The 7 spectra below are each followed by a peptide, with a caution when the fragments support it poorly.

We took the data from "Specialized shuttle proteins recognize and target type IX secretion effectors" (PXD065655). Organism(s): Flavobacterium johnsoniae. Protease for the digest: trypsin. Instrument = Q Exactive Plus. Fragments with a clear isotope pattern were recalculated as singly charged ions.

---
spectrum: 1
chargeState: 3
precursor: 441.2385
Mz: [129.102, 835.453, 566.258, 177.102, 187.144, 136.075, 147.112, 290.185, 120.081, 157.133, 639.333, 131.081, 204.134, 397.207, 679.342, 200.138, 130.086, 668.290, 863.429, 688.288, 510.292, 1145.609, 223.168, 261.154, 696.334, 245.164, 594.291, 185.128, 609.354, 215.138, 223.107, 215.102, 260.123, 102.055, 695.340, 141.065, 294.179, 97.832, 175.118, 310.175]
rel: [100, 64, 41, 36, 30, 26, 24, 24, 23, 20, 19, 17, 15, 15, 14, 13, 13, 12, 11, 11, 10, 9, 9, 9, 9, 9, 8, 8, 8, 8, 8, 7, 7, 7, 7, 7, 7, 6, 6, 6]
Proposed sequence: (+57.02)-TEAKPVEISYK, possible; alternatively TE(+57.02)AKPVEISYK, unlikely
Same sequence; the site is what is uncertain.
Ions assigned for the first candidate: [(102.055, "E immonium"), (129.102, "y1-H2O"), (130.086, "y1-NH3"), (131.081, "a1"), (136.075, "Y immonium"), (147.112, "y1"), (260.123, "a2"), (310.175, "y2"), (397.207, "y3"), (510.292, "y4"), (639.333, "y5"), (835.453, "y7"), (1145.609, "y10-H2O")]

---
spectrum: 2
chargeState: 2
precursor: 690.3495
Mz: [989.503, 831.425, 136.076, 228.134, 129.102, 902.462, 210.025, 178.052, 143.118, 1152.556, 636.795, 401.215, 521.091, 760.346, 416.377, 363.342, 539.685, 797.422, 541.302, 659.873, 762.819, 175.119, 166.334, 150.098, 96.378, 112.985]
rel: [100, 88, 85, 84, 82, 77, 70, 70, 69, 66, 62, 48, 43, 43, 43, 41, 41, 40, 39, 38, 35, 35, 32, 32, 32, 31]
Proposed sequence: LNYSATS(+27.99)NNIVR, unlikely; alternatively LNYSAT(+27.99)SNNIVR, unlikely
Same sequence; the site is what is uncertain.
Ions assigned for the first candidate: [(136.076, "Y immonium"), (175.119, "y1"), (228.134, "b2"), (831.425, "y7"), (902.462, "y8"), (989.503, "y9"), (1152.556, "y10")]

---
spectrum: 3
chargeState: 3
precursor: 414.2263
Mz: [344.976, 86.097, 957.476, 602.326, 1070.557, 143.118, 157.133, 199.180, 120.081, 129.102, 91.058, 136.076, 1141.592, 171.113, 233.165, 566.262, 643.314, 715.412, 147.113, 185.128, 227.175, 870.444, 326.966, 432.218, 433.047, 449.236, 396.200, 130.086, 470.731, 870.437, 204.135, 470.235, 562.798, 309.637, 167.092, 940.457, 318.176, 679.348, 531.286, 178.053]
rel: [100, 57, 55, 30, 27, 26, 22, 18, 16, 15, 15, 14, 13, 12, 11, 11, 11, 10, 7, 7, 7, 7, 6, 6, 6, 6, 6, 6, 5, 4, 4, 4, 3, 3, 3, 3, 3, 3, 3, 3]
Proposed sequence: VAISNLH(+57.02)SNTK, probable
Intensity explained: 50%
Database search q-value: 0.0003
Order taken from the database: N5-L6, S8-T10
Ions assigned: [(86.097, "L/I immonium"), (129.102, "y1-H2O"), (130.086, "y1-NH3"), (143.118, "a2"), (147.113, "y1"), (157.133, "int AI-CO"), (171.113, "b2"), (185.128, "int AI"), (449.236, "y4"), (470.235, "y8-H2O^2"), (470.731, "y8-NH3^2"), (643.314, "y5"), (870.444, "y7"), (940.457, "y8-NH3"), (957.476, "y8"), (1070.557, "y9"), (1141.592, "y10")]

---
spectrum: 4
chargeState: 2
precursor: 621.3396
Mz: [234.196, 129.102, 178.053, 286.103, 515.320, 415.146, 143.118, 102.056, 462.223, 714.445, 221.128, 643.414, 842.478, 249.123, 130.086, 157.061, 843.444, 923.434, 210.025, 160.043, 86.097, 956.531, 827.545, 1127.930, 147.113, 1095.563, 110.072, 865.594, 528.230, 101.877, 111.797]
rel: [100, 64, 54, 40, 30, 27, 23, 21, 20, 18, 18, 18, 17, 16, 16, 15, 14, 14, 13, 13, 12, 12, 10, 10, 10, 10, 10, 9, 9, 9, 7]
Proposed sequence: (+27.99)-GAEELAKPATVK, likely
Ions assigned: [(86.097, "L/I immonium"), (102.056, "E immonium"), (129.102, "y1-H2O"), (130.086, "y1-NH3"), (147.113, "y1"), (157.061, "b2"), (286.103, "b3"), (415.146, "b4"), (515.320, "y5"), (528.230, "b5"), (643.414, "y6"), (714.445, "y7"), (827.545, "y8"), (1095.563, "b11")]

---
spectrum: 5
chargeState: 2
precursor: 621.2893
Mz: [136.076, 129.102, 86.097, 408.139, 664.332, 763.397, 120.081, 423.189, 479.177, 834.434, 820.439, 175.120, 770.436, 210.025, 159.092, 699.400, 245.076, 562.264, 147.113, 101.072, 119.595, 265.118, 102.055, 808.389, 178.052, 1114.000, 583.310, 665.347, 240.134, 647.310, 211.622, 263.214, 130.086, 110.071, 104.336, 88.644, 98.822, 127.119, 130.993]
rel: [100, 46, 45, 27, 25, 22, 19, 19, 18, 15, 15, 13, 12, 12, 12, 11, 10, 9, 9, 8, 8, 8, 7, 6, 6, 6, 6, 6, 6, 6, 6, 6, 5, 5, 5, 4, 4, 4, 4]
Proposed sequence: (+27.99)-SEYAVQLM(+15.99)EK, likely; alternatively S(+27.99)EYAVQLM(+15.99)EK, unlikely
Same sequence; the site is what is uncertain.
Species: Flavobacterium johnsoniae
Ions assigned for the first candidate: [(86.097, "L/I immonium"), (101.072, "Q immonium"), (102.055, "E immonium"), (129.102, "y1-H2O"), (130.086, "y1-NH3"), (136.076, "Y immonium"), (147.113, "y1"), (245.076, "b2"), (408.139, "b3"), (423.189, "y3"), (479.177, "b4"), (647.310, "y5-NH3"), (664.332, "y5"), (699.400, "y6-CH4SO"), (763.397, "y6"), (770.436, "y7-CH4SO"), (834.434, "y7")]

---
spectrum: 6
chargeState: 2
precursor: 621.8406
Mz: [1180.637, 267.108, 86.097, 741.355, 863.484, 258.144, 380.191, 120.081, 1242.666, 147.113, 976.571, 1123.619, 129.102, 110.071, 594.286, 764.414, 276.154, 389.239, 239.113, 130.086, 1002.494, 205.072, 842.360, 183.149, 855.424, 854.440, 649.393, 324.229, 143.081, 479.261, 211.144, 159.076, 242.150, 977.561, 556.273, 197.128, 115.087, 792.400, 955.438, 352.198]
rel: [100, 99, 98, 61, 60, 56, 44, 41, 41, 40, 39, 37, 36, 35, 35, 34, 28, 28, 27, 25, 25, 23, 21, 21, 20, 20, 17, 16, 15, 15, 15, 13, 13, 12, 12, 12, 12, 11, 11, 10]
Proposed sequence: (+27.99)-THLVDFLLEK, likely; alternatively T(+27.99)HLVDFLLEK, unlikely
Same sequence; the site is what is uncertain.
Species: Flavobacterium johnsoniae
Ions assigned for the first candidate: [(86.097, "L/I immonium"), (110.071, "H immonium"), (120.081, "F immonium"), (129.102, "y1-H2O"), (130.086, "y1-NH3"), (147.113, "y1"), (239.113, "a2"), (258.144, "y2-H2O"), (267.108, "b2"), (276.154, "y2"), (352.198, "a3"), (380.191, "b3"), (389.239, "y3"), (479.261, "b4"), (594.286, "b5"), (649.393, "y5"), (741.355, "b6"), (764.414, "y6"), (854.440, "b7"), (863.484, "y7"), (976.571, "y8"), (1242.666, "parent")]

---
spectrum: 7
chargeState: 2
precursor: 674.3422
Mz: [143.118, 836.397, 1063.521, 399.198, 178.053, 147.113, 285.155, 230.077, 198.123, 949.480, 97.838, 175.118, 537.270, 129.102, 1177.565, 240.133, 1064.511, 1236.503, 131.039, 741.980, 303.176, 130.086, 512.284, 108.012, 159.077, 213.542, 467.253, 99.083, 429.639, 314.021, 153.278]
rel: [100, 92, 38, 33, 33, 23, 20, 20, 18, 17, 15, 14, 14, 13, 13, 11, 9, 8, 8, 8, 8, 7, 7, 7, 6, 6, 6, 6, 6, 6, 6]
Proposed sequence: (+57.02)-LNNIGNQAYQR, probable
Intensity explained: 61%
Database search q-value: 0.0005
Species: Flavobacterium johnsoniae
Order taken from the database: G5-Q7, A8-Y9
Ions assigned: [(143.118, "a1"), (175.118, "y1"), (285.155, "b2"), (303.176, "y2"), (399.198, "b3"), (512.284, "b4"), (537.270, "y4"), (836.397, "y7"), (949.480, "y8"), (1063.521, "y9"), (1177.565, "y10")]